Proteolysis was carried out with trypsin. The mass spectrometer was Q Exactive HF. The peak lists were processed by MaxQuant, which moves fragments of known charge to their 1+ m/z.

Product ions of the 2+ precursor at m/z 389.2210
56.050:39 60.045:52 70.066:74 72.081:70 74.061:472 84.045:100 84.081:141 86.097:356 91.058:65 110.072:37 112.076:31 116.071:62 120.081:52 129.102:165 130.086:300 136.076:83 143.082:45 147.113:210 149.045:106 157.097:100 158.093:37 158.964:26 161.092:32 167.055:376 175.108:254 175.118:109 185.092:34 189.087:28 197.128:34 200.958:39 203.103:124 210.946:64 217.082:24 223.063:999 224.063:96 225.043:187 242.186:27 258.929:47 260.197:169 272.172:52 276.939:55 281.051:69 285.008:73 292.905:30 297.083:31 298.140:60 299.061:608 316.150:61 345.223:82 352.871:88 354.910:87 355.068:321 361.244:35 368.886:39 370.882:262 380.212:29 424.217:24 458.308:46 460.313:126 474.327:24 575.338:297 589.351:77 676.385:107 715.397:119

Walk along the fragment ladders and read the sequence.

From precursor m/z 389.2210 and charge 2+, the neutral mass comes to 776.427 Da.

The y ladder begins at 19.018 (water plus a proton) and is read from the C-terminus:
y1 147.113: +128.095 = K
y2 260.197: +113.084 = L/I
y3 361.244: +101.047 = T
y4 474.327: +113.083 = L/I
y5 589.351: +115.024 = D
What remains between the final y ion and the whole peptide (MH+)? 188.08 = a gap that fits S + T (order open)

Reading, N- to C-terminus: {188.08}DLTLK (unresolved stretches are given as masses). Each L may be isoleucine.

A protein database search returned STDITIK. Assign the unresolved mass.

188.08 = ST (calculated 188.080)
Total: 776.428 Da calculated, 776.427 Da from the precursor.

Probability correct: 99%
Fragment matches:
a1	60.045
imm T	74.061
imm K-NH3	84.081
imm L/I	86.097
y1-H2O	129.102
y1-NH3	130.086
y1	147.113
a2	161.092
b2	189.087
y2-H2O	242.186
y2	260.197
y3	361.244
precursor-H2O++	380.212
y4	474.327
y5	589.351